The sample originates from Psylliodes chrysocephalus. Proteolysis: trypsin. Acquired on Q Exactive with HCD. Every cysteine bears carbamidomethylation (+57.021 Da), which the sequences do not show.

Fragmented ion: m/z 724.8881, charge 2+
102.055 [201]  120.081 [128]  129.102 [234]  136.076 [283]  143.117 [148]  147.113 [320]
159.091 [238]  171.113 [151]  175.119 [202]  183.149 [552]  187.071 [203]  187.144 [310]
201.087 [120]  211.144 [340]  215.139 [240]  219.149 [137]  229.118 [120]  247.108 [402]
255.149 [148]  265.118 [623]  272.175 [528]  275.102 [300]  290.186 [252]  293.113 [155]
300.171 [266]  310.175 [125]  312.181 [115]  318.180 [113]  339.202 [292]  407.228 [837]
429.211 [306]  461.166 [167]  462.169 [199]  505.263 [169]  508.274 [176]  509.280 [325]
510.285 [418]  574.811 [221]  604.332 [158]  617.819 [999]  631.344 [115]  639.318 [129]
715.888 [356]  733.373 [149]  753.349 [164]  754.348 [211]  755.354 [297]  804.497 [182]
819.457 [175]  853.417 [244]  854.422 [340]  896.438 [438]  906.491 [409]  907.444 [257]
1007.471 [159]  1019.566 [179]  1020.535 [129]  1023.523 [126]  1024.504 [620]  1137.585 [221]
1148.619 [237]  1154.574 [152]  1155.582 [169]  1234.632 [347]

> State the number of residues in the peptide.
12 residues.

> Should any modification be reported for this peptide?
Yes, the peptide has deamidation on Q7.

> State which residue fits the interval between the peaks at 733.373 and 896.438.
Delta = 163.065; match: tyrosine (Y) (residue mass 163.063).

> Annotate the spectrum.
147.113 (y_1 +K), 505.263 (y_4 +TQE), 604.332 (y_5 +V), 733.373 (y_6 +Q(deam)), 896.438 (y_7 +Y), 1024.504 (y_8 +Q), 1137.585 (y_9 +L), 1234.632 (y_10 +P), 617.819 (y_10 2+), 215.139 (b_2 +LT), 129.102 (y_1-H2O), 1007.471 (y_8-NH3), 187.144 (a_2), 715.888 (prec-H2O 2+), 339.202 (int(PLQ)), 102.055 (immonium E), 136.076 (immonium Y)

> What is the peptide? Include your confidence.
LTPLQYQ(deam)VTQEK
Assignment confidence: 0.99

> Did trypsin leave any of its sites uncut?
Zero missed sites.

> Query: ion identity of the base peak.
The ion y_10 2+ accounts for m/z 617.819: the last 10 residues (PLQYQVTQEK), charge 2+.